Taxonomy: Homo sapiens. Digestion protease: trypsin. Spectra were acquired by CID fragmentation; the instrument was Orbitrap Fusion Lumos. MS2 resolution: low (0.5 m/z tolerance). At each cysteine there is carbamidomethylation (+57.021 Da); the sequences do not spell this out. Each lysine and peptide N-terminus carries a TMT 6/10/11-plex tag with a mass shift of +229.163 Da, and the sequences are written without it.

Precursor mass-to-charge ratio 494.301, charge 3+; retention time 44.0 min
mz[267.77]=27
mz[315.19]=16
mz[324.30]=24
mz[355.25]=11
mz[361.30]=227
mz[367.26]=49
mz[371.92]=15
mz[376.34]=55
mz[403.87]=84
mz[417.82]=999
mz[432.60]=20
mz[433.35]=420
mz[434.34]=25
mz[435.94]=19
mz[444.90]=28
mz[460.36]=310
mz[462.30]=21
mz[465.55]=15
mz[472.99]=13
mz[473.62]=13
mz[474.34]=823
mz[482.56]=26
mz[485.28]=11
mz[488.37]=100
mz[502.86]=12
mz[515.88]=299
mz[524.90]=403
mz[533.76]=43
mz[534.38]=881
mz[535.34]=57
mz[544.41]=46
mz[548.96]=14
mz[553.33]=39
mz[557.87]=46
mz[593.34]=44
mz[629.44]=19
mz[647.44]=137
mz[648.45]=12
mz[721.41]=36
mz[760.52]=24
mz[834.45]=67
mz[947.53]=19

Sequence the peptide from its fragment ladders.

Charge 3+ and m/z 494.301 put the neutral mass of the precursor at 1479.881 Da.

y-ion ladder, read starting at the C-terminus, from H2O plus a proton (19.018):
y1 376.34: +357.32 = K(+229.16)
y2 433.35: +57.01 = G
y3 534.38: +101.03 = T
y4 647.44: +113.06 = L/I
y5 760.52: +113.08 = L/I
MH+ minus the last y ion: 720.37 = an unresolved gap

b series, read from the N-terminus, beginning at a proton (1.007):
b1 367.26: +366.25 = H with the terminal +229.16
b3 593.34: +226.08 = a gap (could be E + P, or L/I + L/I, in either order)
b4 721.41: +128.07 = Q
b5 834.45: +113.04 = L/I
b6 947.53: +113.08 = L/I
Last b ion to MH+ minus water: 515.35 = an unresolved gap

From these steps alone: H{226.08}QLLTGK. L stands for leucine or isoleucine, which have the same mass.

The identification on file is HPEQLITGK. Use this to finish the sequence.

Gap 226.08 -> PE (226.095)
Whole peptide: calculated 1479.882 Da, measured 1479.881.

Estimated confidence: 99%
Peak identities: y3^2 267.77, y4^2 324.30, b4^2 361.30, b1 367.26, y1 376.34, b5^2 417.82, y2 433.35, y2 iso1 434.34, y6^2 444.90, b6^2 474.34, parent-18^3 488.37, b7-18^2 515.88, b7^2 524.90, y3 534.38, y3 iso1 535.34, b8-18^2 544.41, b8^2 553.33, y8^2 557.87, b3 593.34, y4 647.44, y4 iso1 648.45, b4 721.41, y5 760.52, b5 834.45, b6 947.53